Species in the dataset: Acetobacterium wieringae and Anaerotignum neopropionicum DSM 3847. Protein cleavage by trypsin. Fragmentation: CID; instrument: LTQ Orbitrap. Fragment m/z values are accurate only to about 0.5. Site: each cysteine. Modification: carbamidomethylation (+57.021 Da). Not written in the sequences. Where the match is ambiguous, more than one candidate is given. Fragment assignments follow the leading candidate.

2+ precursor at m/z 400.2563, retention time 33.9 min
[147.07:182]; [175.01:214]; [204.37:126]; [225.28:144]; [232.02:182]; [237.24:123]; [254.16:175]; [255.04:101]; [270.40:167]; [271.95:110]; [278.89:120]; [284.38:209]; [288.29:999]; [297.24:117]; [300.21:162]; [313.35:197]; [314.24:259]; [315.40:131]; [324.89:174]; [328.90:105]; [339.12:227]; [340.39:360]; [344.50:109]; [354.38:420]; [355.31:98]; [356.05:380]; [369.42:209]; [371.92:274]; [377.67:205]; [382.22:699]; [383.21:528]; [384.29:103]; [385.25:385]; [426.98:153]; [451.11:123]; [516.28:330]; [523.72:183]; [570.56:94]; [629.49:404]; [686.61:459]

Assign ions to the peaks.
mz,ion
175.01,y1+
284.38,b3+
288.29,y2+
516.28,y4+
629.49,y5+
686.61,y6+

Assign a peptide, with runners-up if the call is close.
1. LGLIDLR	highly likely

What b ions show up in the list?
b3.

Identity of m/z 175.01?
You are looking at y1+ at m/z 175.01, which corresponds to the last residue (R), charge 1+.